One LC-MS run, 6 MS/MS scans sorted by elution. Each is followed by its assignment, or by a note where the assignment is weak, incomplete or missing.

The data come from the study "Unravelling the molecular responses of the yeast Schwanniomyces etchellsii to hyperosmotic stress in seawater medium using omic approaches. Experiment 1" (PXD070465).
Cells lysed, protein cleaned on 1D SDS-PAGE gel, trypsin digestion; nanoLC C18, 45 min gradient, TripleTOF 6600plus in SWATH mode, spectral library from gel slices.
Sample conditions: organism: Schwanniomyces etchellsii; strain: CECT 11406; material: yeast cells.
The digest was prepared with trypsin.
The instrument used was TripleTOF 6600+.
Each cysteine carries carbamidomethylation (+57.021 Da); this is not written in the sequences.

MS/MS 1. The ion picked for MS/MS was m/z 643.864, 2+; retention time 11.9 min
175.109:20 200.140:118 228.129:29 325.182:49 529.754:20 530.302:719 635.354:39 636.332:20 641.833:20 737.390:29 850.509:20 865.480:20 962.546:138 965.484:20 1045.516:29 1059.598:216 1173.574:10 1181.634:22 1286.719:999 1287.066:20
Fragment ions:
737.390  y7
865.480  y8
962.546  y9
1059.598  y10
530.302  y10(2+)
325.182  b3
200.140  a2
635.354  precursor-NH3(2+)
1286.719  precursor
Candidate: NLPPKTFGASVR
Estimated probability: 0.90
Lower-ranked matches: n/a
Cleavages seen: 4 of 11

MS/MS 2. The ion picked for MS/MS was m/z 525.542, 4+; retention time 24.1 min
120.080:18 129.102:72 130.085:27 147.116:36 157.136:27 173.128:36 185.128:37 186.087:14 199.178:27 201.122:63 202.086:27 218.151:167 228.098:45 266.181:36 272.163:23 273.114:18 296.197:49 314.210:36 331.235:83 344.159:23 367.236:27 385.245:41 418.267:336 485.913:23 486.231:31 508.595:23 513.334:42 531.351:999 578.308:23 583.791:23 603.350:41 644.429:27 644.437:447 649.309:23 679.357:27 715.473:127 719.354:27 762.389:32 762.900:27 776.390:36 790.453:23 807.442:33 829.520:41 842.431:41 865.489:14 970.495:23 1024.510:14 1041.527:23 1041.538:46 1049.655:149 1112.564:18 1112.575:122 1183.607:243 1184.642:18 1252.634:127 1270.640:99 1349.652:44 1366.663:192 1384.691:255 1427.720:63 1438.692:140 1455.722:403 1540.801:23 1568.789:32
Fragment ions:
218.151  y2
331.235  y3
418.267  y4
531.351  y5
266.181  y5(2+)
644.437  y6
715.473  y7
829.520  y8
486.231  b5
842.431  b8
970.495  b9
1041.527  b10
1112.564  b11
1183.607  b12
1270.640  b13
1384.691  b14
1455.722  b15
485.913  b15(3+)
1568.789  b16
129.102  y1-H2O
130.085  y1-NH3
201.122  y2-NH3
314.210  y3-NH3
513.334  y5-H2O
1024.510  b10-NH3
583.791  b12-NH3(2+)
1252.634  b13-H2O
1366.663  b14-H2O
1438.692  b15-NH3
719.354  b15-H2O(2+)
776.390  b16-NH3(2+)
1427.720  a15
1540.801  a16
185.128  internal AL
186.087  internal NA
272.163  internal SIA
344.159  internal AASN
385.245  internal ALLS
Candidate: AGDKNKDIQAAASNALLSIAK
Estimated probability: 0.99
Lower-ranked matches: n/a
Cleavages seen: 13 of 20

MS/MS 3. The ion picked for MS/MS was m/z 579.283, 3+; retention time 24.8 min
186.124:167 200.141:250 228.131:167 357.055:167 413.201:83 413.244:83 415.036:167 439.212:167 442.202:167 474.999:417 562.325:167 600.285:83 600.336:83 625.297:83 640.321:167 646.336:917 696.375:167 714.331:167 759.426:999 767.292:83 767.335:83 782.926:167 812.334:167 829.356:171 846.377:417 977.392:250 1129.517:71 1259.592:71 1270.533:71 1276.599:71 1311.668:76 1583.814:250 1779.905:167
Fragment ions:
646.336  y6
759.426  y7
1276.599  y12
846.377  b9
1259.592  y12-NH3
600.285  b7-H2O
714.331  b8-H2O
829.356  b9-NH3
Candidate: GTGLMSANNMIAEGIEK
Estimated probability: 0.90
Lower-ranked matches: n/a
Cleavages seen: 4 of 16

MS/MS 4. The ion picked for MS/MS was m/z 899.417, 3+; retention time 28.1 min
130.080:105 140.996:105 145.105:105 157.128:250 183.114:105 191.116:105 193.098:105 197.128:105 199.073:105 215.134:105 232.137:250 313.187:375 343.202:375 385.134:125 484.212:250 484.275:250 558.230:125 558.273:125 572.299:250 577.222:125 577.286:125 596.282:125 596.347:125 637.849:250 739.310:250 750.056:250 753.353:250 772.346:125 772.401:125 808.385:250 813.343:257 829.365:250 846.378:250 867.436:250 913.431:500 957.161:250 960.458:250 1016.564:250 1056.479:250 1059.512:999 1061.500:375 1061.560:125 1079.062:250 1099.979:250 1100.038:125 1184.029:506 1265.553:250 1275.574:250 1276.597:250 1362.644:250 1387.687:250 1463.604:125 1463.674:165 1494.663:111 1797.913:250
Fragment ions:
1059.512  y10
1275.574  y12
1362.644  y13
1463.674  y14
313.187  b3
772.401  b7
960.458  b9
1184.029  y22-NH3(2+)
Candidate: ALQPSQFGMLCTSDTPEGEACGLVK
Estimated probability: 0.90
Lower-ranked matches: n/a
Cleavages seen: 7 of 24

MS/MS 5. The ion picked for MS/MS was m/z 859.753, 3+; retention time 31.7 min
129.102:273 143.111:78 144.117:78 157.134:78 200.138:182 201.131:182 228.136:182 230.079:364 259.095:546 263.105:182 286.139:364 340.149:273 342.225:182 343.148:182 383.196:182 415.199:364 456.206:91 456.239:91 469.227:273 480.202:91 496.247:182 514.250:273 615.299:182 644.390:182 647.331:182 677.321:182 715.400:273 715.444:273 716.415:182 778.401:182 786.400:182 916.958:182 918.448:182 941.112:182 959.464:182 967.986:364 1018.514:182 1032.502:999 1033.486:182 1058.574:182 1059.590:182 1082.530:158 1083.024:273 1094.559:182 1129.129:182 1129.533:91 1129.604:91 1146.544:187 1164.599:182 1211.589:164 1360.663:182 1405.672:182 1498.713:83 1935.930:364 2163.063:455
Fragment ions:
644.390  y5
1058.574  y9
1129.604  y10
967.986  y17(2+)
1032.502  y18(2+)
2163.063  y19
1146.544  y20(2+)
286.139  b3
514.250  b5
959.464  y17-NH3(2+)
496.247  b5-H2O
129.102  a2
Candidate: GVEEVEGEFELTEAVEDAPRPFK
Estimated probability: 0.90
Lower-ranked matches: n/a
Cleavages seen: 7 of 22

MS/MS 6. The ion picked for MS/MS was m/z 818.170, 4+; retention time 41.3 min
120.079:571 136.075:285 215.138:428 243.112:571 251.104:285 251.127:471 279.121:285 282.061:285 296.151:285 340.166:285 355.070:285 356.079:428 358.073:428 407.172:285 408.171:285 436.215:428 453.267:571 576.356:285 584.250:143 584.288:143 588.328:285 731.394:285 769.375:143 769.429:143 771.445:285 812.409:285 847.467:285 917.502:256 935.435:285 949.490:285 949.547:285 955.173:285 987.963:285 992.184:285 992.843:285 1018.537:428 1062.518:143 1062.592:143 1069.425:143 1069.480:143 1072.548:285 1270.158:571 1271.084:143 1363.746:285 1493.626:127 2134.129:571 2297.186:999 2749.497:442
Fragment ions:
1363.746  y11
2134.129  y18
2297.186  y19
1270.158  y21(2+)
2749.497  y23
955.173  y24(3+)
279.121  b2
407.172  b3
251.127  a2
340.166  internal QNP
120.079  imm F
136.075  imm Y
Candidate: FMQNPLEIYVDDEAKLTLHGLQQYYLK
Estimated probability: 0.45
Lower-ranked matches: FMQNPLEIYVDDEAKLTLHGLQQYYIK, 0.45